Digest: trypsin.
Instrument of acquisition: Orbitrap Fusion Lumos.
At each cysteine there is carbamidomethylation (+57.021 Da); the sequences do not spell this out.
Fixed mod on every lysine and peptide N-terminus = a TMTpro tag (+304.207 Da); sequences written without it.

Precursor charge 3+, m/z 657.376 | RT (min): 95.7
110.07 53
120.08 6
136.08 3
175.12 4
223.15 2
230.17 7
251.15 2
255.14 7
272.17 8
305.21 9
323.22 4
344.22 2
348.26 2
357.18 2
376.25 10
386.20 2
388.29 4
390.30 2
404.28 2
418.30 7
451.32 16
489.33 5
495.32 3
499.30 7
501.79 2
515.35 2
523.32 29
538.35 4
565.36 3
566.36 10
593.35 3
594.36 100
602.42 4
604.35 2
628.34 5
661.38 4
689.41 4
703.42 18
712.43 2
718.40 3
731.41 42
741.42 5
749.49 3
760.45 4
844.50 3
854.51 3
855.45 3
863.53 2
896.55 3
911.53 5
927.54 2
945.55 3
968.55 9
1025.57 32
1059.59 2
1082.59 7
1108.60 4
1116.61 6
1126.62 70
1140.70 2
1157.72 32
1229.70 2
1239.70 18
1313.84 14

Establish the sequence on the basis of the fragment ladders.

The neutral mass of the precursor (m/z 657.376, 3+) is 1969.106 Da.

y series, read from the C-terminus, starting from water plus a proton (19.018):
y1 175.12: +156.10 = R
y2 272.17: +97.05 = P
y4 499.30: +227.13 = a gap (could be A + R, or L/I + N, or Q + V, in either order)
y5 628.34: +129.04 = E
y6 741.42: +113.08 = L/I
y7 854.51: +113.09 = L/I
y8 911.53: +57.02 = G
y9 968.55: +57.02 = G
y10 1025.57: +57.02 = G
y11 1126.62: +101.05 = T
y12 1239.70: +113.08 = L/I
Last y ion to whole peptide (MH+): 730.41 = a gap (residues unknown)

For the b series, read from the N-terminus and start from a proton (1.007):
b1 376.25: +375.24 = A with the terminal +304.21
b2 523.32: +147.07 = F
b3 594.36: +71.04 = A
b4 731.41: +137.05 = H
b5 844.50: +113.09 = L/I
b6 945.55: +101.05 = T
b 1059.59: +114.04 = a gap consistent with N, or G + G
b 1116.61: +57.02 = G
b 1229.70: +113.09 = L/I

The steps fix AFAHLTGGGLLE[gap 227.13]PR, where a mass stands for residues that they leave open. Any L could be I.

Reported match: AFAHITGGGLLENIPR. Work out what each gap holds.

227.13 = NI (calculated 227.127)
Whole peptide: calculated 1969.107 Da, measured 1969.106.

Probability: 0.99
Annotated peaks:
175.12  y1+ +R
272.17  y2+ +P
499.30  y4+ +NI
628.34  y5+ +E
741.42  y6+ +L
854.51  y7+ +L
911.53  y8+ +G
968.55  y9+ +G
1025.57  y10+ +G
1126.62  y11+ +T
1239.70  y12+ +I
376.25  b1+ +A
523.32  b2+ +F
594.36  b3+ +A
731.41  b4+ +H
844.50  b5+ +I
945.55  b6+ +T
501.79  b7++ +G
1059.59  b8+ +G
1116.61  b9+ +G
1229.70  b10+ +L
255.14  y2-NH3+
1108.60  y11-H2O+
927.54  b6-H2O+
348.26  a1+
495.32  a2+
566.36  a3+
703.42  a4+
223.15  internal HI-CO
251.15  internal HI
357.18  internal LEN
110.07  H immonium
120.08  F immonium
305.21  whole tag